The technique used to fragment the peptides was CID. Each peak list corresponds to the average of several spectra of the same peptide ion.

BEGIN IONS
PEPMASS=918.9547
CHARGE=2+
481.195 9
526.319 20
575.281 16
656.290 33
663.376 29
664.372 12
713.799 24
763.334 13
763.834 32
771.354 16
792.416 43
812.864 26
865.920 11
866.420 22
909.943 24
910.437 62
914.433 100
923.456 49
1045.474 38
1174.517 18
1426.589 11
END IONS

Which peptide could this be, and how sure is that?
1. IVVVDHEMPNQGSQQR	99%

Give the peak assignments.
- 575.281: y5
- 914.433: y8
- 1045.474: y9
- 1174.517: y10
- 656.290: y11++
- 1426.589: y12
- 713.799: y12++
- 763.334: y13++
- 812.864: y14++
- 526.319: b5
- 663.376: b6
- 792.416: b7
- 923.456: b8
- 909.943: precursor-H2O++
- 910.437: precursor-NH3++
- 481.195: internal-VDHE
- 664.372: b6 M+1

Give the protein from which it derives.
Phospholipase D alpha 1 (PLD1, Q43270), residues 338 to 353.

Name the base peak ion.
Assignment for m/z 914.433: y8, i.e. the last 8 residues (PNQGSQQR), charge 1+.

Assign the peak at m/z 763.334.
Ion y13++ is the peak at m/z 763.334: the last 13 residues (VDHEMPNQGSQQR), charge 2+.

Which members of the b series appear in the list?
b5, b6, b7 and b8.